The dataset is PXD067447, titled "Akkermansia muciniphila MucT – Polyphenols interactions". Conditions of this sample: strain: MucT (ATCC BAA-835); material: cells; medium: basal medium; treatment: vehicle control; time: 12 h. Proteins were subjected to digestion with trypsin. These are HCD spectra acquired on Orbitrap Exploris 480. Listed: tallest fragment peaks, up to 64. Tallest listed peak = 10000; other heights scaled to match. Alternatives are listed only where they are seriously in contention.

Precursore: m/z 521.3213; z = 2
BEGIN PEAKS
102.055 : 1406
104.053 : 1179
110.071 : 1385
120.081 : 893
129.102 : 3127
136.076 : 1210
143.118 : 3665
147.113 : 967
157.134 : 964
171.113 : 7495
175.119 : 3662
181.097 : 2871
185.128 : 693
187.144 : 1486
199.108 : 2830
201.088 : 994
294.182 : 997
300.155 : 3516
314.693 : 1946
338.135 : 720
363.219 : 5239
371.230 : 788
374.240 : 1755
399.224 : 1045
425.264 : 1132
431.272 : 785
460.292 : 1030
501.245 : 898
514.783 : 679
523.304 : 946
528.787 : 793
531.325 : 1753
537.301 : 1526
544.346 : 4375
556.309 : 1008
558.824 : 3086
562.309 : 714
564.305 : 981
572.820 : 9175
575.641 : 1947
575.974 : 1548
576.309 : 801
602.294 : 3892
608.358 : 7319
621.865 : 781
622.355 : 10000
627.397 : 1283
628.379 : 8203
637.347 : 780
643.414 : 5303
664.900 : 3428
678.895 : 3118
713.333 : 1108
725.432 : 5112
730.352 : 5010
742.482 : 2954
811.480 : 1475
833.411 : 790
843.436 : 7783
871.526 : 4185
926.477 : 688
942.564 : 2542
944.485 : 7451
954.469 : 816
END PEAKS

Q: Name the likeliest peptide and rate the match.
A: VAEVVGIGAVK
Posterior probability: 99%

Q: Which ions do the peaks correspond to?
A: {"imm. E": 102.055, "y1-18": 129.102, "a2": 143.118, "y1": 147.113, "b2": 171.113, "b3": 300.155, "a4": 371.230, "y4": 374.240, "b4": 399.224, "b6-18": 537.301, "y6": 544.346, "y7": 643.414, "y8": 742.482, "y9": 871.526, "y10": 942.564}